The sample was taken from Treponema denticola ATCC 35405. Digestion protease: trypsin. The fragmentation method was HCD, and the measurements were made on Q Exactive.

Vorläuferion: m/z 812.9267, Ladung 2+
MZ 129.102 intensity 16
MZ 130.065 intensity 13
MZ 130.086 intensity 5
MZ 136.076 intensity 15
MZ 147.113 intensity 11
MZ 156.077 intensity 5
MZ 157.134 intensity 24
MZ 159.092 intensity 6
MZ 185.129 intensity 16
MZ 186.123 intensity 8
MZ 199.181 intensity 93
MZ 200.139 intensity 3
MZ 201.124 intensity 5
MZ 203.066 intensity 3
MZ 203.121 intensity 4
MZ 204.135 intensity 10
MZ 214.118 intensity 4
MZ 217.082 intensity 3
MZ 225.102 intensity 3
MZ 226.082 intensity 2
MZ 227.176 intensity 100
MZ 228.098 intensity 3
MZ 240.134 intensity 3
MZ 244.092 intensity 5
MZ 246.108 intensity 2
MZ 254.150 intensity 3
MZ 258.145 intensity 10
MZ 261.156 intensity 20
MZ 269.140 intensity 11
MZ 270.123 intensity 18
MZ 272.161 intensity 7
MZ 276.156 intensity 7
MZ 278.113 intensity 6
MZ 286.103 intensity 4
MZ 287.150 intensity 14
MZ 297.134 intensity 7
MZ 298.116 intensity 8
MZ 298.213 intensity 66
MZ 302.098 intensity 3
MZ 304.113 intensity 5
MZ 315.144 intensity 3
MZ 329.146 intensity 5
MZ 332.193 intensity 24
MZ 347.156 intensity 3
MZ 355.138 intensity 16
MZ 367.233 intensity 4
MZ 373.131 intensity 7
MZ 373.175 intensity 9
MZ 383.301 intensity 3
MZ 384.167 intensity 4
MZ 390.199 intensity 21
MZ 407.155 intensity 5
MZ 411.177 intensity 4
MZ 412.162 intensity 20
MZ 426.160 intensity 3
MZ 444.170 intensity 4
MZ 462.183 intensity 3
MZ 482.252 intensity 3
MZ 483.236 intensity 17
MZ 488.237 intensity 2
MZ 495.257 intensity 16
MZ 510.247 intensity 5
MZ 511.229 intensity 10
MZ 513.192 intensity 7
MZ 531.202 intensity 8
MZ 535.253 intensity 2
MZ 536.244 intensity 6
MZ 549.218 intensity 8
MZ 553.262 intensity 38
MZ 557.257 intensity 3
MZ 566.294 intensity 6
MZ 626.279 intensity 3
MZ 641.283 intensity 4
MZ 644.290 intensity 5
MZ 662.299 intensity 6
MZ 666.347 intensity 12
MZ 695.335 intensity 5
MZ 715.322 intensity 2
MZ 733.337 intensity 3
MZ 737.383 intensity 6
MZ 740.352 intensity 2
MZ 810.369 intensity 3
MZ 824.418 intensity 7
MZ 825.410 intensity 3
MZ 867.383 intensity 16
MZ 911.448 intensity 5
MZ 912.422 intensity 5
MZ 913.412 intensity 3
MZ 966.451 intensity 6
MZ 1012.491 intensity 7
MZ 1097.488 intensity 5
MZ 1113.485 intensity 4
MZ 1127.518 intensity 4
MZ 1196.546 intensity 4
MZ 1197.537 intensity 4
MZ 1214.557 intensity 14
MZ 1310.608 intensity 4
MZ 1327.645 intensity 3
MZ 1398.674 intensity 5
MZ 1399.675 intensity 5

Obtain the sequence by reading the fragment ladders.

The neutral mass is 1623.839 Da for the 2+ precursor at m/z 812.9267.

Series: y; read from: C-terminus; start: water plus a proton (19.018):
y1 147.113: +128.095 = K
y2 276.156: +129.043 = E
y3 390.199: +114.043 = N
y4 553.262: +163.063 = Y
y5 666.347: +113.085 = L/I
y6 737.383: +71.036 = A
y7 824.418: +87.035 = S
y8 911.448: +87.030 = S
y9 1012.491: +101.043 = T
y10 1127.518: +115.027 = D
y11 1214.557: +87.039 = S
y12 1327.645: +113.088 = L/I
y13 1398.674: +71.029 = A
The gap from the last y ion to the whole peptide (MH+) is 226.17, which corresponds to a mass that would fit L/I + L/I

The b series is read from the N-terminus and starts from a proton (1.007):
b2 227.176: +226.169 = a mass that would fit L/I + L/I
b3 298.213: +71.037 = A

Result: [226.169 Da]ALSDTSSALYNEK, incomplete where a mass is shown. L is written for L/I.

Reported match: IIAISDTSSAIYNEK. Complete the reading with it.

II weighs 226.168, for the gap of 226.169.
Its calculated mass is 1623.836 Da, and the precursor gives 1623.839.

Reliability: high, 99%
What each peak is: y1-18 at 129.102; y1-17 at 130.086; Imm-Y at 136.076; y1 at 147.113; internal-IA-28 at 157.134; internal-IA at 185.129; a2 at 199.181; internal-IS at 201.124; internal-SD at 203.066; internal-DT at 217.082; internal-NE-18 at 226.082; b2 at 227.176; internal-SSA-18 at 228.098; internal-NE at 244.092; internal-SSA at 246.108; internal-AIS-18 at 254.150; y2-18 at 258.145; internal-AIS at 272.161; y2 at 276.156; internal-YN at 278.113; internal-SDT-18 at 286.103; b3 at 298.213; internal-SDT at 304.113; internal-TSSA at 347.156; y3-17 at 373.175; y3 at 390.199; internal-YNE at 407.155; y4-18 at 535.253; y4 at 553.262; y5 at 666.347; y6 at 737.383; y7 at 824.418; y8 at 911.448; y9 at 1012.491; y10 at 1127.518; y11-18 at 1196.546; y11-17 at 1197.537; y11 at 1214.557; y12-17 at 1310.608; y12 at 1327.645; y13 at 1398.674; y13+i at 1399.675
Another precursor seems to contribute: QWGGVMVGDEAYAGGK [z=2] - y2 at 204.135; y3 at 261.156; b2 at 315.144; y4 at 332.193; y5 at 495.257; y6 at 566.294; y7 at 695.335; y8 at 810.369; y9 at 867.383; y10 at 966.451; y11 at 1097.488